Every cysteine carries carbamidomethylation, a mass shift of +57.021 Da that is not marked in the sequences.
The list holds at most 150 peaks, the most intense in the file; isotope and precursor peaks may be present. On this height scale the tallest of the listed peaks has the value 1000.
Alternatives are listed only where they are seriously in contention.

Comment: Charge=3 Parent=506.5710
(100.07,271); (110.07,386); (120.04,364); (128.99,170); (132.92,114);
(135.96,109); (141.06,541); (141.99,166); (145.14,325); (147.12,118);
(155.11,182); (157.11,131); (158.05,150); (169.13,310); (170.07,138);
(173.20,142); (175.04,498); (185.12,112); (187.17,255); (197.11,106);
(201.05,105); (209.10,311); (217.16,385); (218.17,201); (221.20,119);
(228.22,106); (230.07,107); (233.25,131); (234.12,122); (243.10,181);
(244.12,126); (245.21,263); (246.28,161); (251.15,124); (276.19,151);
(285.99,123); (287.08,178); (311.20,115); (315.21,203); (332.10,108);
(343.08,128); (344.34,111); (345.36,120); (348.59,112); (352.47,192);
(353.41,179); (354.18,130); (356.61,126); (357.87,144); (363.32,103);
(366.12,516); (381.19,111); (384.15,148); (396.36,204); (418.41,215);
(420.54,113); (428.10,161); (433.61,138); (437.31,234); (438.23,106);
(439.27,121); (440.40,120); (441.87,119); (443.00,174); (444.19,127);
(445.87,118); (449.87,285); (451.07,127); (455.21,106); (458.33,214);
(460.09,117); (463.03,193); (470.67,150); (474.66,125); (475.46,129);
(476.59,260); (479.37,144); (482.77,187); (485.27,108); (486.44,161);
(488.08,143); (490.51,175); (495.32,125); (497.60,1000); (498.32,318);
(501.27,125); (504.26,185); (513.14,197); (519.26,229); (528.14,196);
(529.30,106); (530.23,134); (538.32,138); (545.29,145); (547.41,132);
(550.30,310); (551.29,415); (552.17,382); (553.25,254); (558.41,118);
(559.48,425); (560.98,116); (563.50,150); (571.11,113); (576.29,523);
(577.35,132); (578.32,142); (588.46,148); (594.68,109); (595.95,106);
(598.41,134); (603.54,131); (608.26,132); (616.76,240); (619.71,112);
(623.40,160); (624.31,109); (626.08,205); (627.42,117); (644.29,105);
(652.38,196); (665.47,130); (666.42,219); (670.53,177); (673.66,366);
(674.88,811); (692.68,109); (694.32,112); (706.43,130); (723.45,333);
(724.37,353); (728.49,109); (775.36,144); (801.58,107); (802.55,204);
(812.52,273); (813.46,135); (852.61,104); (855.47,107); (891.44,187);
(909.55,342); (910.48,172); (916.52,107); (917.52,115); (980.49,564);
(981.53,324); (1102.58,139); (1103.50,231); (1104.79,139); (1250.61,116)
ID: ATDLHAGEFGTNER, 99%
PTMs: none | Elemental formula: C63H96N20O24 | Calculated monoisotopic mass: 1516.6906 Da | Share of listed intensity explained: 19% | Backbone bonds with an ion: 9 of 13 | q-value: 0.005 | Organism: Toxoplasma gondii | Residues the ladder does not order: A1-T2, D3-L4, T11-E13
Annotation: 110.07: Imm-H; 120.04: Imm-F; 145.14: a2; 173.20: b2; 175.04: y1; 455.21: y8++; 519.26: y4; 538.32: b5; 559.48: y10++; 576.29: y5; 577.35: y5 iso1; 666.42: b7; 673.66: y12++; 723.45: y6; 909.55: y8; 910.48: y8 iso1; 980.49: y9; 981.53: y9 iso1

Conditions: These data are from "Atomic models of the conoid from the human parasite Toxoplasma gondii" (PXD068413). Source organism: Toxoplasma gondii. Proteins were proteolysed with trypsin. MS used: Orbitrap Eclipse. Fragments were measured at unit resolution, so match them within 0.5 m/z.